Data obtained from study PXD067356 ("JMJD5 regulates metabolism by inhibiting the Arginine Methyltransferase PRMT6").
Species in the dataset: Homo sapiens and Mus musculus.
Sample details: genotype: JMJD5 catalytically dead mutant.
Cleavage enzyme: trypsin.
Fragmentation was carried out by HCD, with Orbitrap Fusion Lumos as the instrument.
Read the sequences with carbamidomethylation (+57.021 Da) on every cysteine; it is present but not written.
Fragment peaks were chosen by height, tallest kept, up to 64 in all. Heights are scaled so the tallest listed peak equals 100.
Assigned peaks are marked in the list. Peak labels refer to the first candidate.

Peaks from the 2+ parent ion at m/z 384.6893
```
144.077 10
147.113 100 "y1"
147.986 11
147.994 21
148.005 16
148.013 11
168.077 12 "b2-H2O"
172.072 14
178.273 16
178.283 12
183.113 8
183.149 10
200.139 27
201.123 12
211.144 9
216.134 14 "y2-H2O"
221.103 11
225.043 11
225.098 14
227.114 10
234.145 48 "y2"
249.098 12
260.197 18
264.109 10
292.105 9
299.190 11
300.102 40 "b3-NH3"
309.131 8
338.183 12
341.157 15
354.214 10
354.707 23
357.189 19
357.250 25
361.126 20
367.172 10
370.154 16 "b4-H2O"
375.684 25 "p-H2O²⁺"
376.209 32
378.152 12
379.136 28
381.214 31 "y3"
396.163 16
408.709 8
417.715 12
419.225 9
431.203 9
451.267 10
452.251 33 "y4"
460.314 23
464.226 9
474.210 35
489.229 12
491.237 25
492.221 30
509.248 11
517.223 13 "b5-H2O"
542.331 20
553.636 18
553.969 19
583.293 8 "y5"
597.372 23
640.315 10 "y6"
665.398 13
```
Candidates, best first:
- QGMAFSK, high, 99%
Chemical formula: C33H53N9O10S
Calculated mass: 767.3636 Da
Explained intensity: 30%
Backbone bonds with an ion: 6 of 6
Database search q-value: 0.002
Species: Homo sapiens